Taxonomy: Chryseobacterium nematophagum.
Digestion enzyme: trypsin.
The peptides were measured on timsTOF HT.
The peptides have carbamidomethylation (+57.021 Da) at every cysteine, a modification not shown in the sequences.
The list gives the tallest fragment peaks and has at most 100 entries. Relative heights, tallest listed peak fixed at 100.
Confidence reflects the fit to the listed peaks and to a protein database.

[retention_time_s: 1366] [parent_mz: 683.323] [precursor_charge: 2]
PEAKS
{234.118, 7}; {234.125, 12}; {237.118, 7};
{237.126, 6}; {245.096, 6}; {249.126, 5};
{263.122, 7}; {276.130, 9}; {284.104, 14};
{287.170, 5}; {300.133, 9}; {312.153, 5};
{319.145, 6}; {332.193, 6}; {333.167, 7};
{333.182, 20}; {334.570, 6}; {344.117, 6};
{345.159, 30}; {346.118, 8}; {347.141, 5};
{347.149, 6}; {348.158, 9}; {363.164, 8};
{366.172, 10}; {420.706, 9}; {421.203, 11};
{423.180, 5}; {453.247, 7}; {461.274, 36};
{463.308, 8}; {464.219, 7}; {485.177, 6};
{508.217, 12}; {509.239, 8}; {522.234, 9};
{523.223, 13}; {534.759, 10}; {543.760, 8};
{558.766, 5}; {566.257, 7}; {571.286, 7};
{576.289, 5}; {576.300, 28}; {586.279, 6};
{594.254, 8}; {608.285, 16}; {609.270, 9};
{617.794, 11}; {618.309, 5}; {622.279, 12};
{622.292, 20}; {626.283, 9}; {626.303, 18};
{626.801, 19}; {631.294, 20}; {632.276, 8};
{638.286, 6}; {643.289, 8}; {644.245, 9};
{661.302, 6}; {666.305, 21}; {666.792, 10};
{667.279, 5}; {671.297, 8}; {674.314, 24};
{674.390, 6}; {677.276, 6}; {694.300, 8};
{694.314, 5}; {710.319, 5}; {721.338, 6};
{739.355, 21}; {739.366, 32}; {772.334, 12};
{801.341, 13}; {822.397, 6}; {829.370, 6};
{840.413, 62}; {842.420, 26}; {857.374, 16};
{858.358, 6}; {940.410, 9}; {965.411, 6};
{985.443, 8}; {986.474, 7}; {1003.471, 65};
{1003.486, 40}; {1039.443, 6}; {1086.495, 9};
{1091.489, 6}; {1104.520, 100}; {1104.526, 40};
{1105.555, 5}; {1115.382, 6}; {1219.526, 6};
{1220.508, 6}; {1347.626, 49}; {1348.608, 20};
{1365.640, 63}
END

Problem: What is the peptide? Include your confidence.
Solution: NFTYTYDKGEK
Posterior probability: 99%
Other candidates: nothing close

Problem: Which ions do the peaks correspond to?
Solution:
234.125 → a2
245.096 → b2-NH3
333.182 → y3
345.159 → b3-H2O
363.164 → b3
420.706 → y7²⁺
461.274 → y4
508.217 → b4-H2O
543.760 → y9-H2O²⁺
576.300 → y5
609.270 → b5-H2O
617.794 → y10-NH3²⁺
626.303 → y10²⁺
626.801 → y10²⁺ iso1
674.314 → parent-H2O²⁺
721.338 → y6-H2O
739.366 → y6
772.334 → b6-H2O
822.397 → y7-H2O
840.413 → y7
1003.471 → y8
1086.495 → y9-H2O
1104.520 → y9
1219.526 → b10
1365.640 → parent